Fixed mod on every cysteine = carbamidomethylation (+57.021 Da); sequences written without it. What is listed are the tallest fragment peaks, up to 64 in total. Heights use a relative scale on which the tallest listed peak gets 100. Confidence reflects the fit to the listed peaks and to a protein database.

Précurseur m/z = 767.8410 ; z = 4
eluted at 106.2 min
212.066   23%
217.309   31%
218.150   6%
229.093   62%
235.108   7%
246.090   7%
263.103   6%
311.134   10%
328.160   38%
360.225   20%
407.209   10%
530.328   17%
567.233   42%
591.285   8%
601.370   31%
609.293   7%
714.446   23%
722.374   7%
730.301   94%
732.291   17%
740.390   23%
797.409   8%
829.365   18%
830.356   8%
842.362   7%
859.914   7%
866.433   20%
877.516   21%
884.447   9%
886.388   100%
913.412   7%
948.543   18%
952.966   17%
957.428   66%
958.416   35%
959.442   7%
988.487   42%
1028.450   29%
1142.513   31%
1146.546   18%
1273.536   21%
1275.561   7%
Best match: VSTHTTIGSFDFDNCLMNAAGVYCMTR 0.99
PTMs: only the fixed ones | Elemental formula: C129H198N36O43S4 | Calculated monoisotopic mass: 3067.3296 Da | Precursor error: +1.7 ppm | Explained intensity: 53% | Organism: Streptococcus mutans | Precursor neutral mass: 3067.335 Da | Order not shown by the fragments: V1-I7, F10-D11, F12-L16, M25-R27
Fragment assignments: 407.21 y3, 567.23 y4, 730.30 y5, 829.37 y6, 886.39 y7, 957.43 y8, 1028.45 y9, 1142.51 y10, 1273.54 y11, 740.39 b7, 797.41 b8, 884.45 b9, 1146.55 b11, 609.29 b6-H2O, 722.37 b7-H2O, 866.43 b9-H2O, 235.11 SF internal, 246.09 MN internal, 263.10 FD internal

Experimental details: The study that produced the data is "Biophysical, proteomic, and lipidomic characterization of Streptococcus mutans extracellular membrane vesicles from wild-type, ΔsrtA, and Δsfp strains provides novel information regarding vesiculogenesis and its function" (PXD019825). Species of origin: Streptococcus mutans serotype C. Recorded for this sample: material: cytoplasmic membrane; medium: Terleckyj defined medium; genotype: srtA deletion. The digestion used trypsin. These spectra were measured on Q Exactive HF.